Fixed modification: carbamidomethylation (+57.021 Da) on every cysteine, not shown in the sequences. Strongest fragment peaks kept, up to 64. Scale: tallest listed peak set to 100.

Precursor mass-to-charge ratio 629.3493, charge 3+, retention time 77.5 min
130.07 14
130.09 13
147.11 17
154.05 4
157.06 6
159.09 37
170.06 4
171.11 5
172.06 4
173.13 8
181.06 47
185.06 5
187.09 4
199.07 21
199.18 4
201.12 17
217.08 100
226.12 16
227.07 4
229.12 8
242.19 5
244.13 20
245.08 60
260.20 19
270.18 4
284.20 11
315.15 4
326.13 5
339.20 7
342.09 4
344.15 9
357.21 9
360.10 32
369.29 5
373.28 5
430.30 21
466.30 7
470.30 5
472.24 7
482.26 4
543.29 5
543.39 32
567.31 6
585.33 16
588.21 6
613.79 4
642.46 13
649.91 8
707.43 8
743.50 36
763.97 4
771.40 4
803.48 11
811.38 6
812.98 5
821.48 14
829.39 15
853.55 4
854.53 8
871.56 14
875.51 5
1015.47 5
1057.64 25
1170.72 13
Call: DEDLDKLWQTVLGLIK
Confidence: 99%
PTMs: none
Calculated mass: 1885.0197 Da
Mass error: +3.4 ppm
Share of listed intensity explained: 76%
Bond coverage: 14 of 15
Taxon: Aliivibrio salmonicida
Neutral mass: 1885.026 Da
Residues whose order the peaks leave open: D1-E2
Peak identities:
mz,ion
130.09,y1-NH3
147.11,y1
159.09,imm(W)
171.11,int LG
173.13,int TV-CO
201.12,int TV
217.08,a2
227.07,b2-H2O
229.12,int DL
242.19,y2-H2O
244.13,int DK
245.08,b2
260.20,y2
270.18,int VLG
284.20,int LGL
315.15,int WQ
342.09,b3-H2O
344.15,int DLD
357.21,int LDK
360.10,b3
373.28,y3
430.30,y4
470.30,int LDKL
472.24,int DLDK
543.29,int DKLW
543.39,y5
588.21,b5
613.79,b10-H2O++
642.46,y6
649.91,y11++
707.43,y12++
743.50,y7
763.97,y13++
811.38,b7-H2O
812.98,y14-NH3++
821.48,y14++
829.39,b7
853.55,y8-H2O
854.53,y8-NH3
871.56,y8
1015.47,b8
1057.64,y9
1170.72,y10

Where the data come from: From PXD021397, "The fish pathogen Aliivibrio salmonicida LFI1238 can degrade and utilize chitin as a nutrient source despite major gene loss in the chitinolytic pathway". Sample: Aliivibrio salmonicida LFI1238. Conditions of this sample: strain: LFI1238; medium: minimal medium with 1% beta-chitin as sole carbon source; time: mid-exponential phase. Digestion: trypsin. Instrument: Q Exactive, HCD.